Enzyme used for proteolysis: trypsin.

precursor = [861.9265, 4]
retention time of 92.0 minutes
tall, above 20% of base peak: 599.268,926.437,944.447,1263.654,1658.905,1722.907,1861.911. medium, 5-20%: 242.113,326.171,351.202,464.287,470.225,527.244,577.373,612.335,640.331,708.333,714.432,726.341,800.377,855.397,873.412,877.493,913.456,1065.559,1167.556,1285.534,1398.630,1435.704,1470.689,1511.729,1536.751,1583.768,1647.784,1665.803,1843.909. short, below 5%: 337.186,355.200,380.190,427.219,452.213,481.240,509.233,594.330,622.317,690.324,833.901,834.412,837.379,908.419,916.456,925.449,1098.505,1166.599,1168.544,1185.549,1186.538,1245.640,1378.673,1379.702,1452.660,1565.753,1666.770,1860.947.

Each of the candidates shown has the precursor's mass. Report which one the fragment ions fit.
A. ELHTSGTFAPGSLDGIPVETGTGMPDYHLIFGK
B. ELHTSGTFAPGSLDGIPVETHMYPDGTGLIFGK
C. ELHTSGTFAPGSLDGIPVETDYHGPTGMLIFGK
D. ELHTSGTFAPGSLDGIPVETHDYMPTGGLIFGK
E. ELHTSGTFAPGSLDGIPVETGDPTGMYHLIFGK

It is E, ELHTSGTFAPGSLDGIPVETGDPTGMYHLIFGK. b and y ions matched in the spectrum: 20 for A, 17 for B, 17 for C, 17 for D and 23 for E.

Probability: 99%
Annotation:
y3 351.202
y4 464.287
y5 577.373
y6 714.432
y7 877.493
y9 1065.559
y10 1166.599
y11 1263.654
y12 1378.673
y13 1435.704
y14 1536.751
y15 1665.803
y17 1861.911
y24³⁺ 834.412
b3 380.190
b4 481.240
b7 726.341
b8 873.412
b9 944.447
b11 1098.505
b12 1185.549
b15 1470.689
b16 1583.768
y11-H2O 1245.640
y15-H2O 1647.784
y17-H2O 1843.909
b7-H2O 708.333
b8-H2O 855.397
b9-H2O 926.437
b12-H2O 1167.556
b15-H2O 1452.660
b16-H2O 1565.753
a9 916.456
internal-PGS 242.113
internal-PVE 326.171
internal-PGSL 355.200
internal-PVET 427.219
internal-PGSLD 470.225
internal-PGSLDG 527.244
internal-PVETGD 599.268